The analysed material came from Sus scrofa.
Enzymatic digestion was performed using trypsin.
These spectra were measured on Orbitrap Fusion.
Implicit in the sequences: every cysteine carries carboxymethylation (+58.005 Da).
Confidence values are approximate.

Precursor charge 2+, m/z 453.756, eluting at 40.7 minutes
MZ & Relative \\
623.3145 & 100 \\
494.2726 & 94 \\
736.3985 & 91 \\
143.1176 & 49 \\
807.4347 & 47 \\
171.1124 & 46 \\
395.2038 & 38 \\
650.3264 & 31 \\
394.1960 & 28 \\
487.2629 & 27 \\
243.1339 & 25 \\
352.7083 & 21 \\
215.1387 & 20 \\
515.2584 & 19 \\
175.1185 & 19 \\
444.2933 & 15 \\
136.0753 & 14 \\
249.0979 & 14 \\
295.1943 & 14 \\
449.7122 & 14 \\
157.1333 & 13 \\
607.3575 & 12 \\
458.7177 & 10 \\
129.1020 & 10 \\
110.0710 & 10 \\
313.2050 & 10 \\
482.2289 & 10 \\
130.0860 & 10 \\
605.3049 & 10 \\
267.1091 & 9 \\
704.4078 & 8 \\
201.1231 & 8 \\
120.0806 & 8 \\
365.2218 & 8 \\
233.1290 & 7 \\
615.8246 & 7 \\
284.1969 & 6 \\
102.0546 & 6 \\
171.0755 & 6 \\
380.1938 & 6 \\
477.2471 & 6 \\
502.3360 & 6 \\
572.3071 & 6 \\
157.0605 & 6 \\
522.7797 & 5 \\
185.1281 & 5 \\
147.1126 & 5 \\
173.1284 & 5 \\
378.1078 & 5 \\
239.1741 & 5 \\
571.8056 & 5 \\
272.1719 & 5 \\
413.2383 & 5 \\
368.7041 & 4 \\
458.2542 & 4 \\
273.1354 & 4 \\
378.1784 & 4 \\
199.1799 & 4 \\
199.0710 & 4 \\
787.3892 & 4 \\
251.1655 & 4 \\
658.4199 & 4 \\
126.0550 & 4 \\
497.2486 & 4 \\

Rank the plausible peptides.
* VAIEVGYR (99%)

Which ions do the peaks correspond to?
102.05 E immonium; 136.08 Y immonium; 143.12 a2+; 157.13 internal AI-CO; 171.11 b2+; 175.12 y1+; 185.13 internal AI; 215.14 internal IE-CO; 243.13 internal IE; 284.20 b3+; 368.70 y6++; 378.18 y3-NH3+; 395.20 y3+; 413.24 b4+; 477.25 y4-NH3+; 494.27 y4+; 605.30 y5-H2O+; 623.31 y5+; 736.40 y6+; 807.43 y7+

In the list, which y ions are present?
y1, y3, y4, y5, y6 and y7.

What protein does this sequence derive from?
NADP-dependent oxidoreductase domain-containing protein (A0A8D0XQX3), residues 39 to 46; it is shared, with other genes numbering 11.